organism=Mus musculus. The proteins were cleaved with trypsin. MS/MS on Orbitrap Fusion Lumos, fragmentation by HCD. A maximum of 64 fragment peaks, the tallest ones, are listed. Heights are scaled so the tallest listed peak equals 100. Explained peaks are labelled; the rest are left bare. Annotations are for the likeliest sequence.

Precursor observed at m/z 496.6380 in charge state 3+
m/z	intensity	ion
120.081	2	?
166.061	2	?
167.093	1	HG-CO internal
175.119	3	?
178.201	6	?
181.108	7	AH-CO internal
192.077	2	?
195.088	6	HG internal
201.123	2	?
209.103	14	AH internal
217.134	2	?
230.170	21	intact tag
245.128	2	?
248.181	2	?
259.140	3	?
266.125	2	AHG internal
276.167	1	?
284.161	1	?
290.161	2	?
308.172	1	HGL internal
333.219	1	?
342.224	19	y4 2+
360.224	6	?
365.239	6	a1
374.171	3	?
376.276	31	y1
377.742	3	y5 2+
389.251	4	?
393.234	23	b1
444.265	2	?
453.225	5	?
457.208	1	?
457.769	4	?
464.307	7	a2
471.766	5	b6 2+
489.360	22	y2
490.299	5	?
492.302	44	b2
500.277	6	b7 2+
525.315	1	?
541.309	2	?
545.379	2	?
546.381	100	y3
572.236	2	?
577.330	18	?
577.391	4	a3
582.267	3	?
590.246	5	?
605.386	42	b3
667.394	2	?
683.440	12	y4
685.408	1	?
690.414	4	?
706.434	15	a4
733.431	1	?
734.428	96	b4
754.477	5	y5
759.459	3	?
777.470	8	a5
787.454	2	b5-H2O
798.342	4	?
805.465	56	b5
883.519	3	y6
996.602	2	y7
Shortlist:
- [+229.1629]-YVLEAHGLK[+229.1629] [99%]
Elemental formula: C64[13C]8H116N14[15N]2O17; Theoretical neutral mass: 1486.8913 Da; Matched intensity: 84%; Protein's organism: Mus musculus; Observed mass: 1486.892 Da